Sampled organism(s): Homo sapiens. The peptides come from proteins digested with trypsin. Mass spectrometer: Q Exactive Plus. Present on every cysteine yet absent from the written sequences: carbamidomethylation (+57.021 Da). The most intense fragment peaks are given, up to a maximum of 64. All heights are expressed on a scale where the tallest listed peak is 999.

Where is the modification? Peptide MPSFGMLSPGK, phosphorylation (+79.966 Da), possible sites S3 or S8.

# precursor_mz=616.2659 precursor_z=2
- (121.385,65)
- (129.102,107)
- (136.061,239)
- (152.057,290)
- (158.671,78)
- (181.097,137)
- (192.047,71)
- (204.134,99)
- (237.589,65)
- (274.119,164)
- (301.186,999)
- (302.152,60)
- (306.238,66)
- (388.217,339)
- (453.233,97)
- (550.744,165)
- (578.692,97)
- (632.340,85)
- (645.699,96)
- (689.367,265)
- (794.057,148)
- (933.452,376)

ion(s): y4 at 388.217, y6 at 632.340 and y7 at 689.367 | fits: S3 | does not fit: S8. The answer is S3, corresponding to MPS(ph)FGMLSPGK.

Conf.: 0.99
Peaks accounted for:
204.134: y2
301.186: y3
388.217: y4
632.340: y6
689.367: y7
550.744: y10++
129.102: y1-H2O
453.233: y9-H3PO4++
302.152: internal GML